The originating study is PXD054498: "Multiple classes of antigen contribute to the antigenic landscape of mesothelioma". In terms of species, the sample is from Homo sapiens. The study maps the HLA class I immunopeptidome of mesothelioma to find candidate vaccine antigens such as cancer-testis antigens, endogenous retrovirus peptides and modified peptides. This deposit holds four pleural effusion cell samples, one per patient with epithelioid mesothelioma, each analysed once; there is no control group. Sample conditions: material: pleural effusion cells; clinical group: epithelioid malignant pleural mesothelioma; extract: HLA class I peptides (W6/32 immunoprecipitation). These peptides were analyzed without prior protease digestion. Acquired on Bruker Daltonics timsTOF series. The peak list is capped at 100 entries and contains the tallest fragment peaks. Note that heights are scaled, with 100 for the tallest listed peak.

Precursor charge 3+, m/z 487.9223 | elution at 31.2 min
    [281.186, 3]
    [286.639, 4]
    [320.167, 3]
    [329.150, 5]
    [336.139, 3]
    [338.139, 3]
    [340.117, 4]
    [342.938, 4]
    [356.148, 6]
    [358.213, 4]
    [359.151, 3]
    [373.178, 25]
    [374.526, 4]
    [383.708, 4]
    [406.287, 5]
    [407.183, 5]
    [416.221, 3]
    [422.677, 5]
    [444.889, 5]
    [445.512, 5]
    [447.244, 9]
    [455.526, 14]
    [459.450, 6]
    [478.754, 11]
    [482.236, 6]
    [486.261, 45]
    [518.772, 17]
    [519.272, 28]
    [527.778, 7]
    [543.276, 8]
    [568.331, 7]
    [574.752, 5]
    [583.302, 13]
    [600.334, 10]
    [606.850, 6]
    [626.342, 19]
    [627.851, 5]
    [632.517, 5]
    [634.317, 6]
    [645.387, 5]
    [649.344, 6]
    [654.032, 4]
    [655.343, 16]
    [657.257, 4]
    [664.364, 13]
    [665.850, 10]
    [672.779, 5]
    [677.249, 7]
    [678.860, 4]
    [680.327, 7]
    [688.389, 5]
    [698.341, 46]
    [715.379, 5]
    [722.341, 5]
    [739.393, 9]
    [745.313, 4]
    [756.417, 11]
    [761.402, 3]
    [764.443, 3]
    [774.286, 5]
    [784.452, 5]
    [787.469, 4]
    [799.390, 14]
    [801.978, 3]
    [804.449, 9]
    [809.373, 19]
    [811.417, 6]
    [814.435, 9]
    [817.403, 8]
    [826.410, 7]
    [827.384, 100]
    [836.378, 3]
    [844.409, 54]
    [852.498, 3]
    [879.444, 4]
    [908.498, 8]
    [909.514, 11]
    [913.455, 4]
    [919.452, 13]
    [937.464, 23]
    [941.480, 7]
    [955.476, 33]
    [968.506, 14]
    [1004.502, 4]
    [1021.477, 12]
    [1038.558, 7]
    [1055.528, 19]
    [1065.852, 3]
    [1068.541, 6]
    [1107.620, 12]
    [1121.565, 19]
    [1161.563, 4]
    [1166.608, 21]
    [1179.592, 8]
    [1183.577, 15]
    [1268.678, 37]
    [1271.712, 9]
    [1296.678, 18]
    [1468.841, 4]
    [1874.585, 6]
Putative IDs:
#1 SERLPDEKVELF [almost certain]
Formula: C65H104N16O22
Theoretical neutral mass: 1460.7511 Da
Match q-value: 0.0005
Protein match: Pericentriolar material 1 protein (PCM1, Q15154)
Residues: 386-397
Stretches of unproven order: S1-R3
Labelled peaks: y7 at 879.444 | b3 at 373.178 | b4 at 486.261 | b5 at 583.302 | b6 at 698.341 | b7 at 827.384 | b8 at 955.476 | b9++ at 527.778 | b10 at 1183.577 | b11 at 1296.678 | y11-H2O++ at 678.860 | b3-NH3 at 356.148 | b6-H2O at 680.327 | b7-H2O at 809.373 | b8-H2O at 937.464 | b9-H2O++ at 518.772 | b9-NH3++ at 519.272 | a7 at 799.390 | a11 at 1268.678 | precursor-NH3+++ at 482.236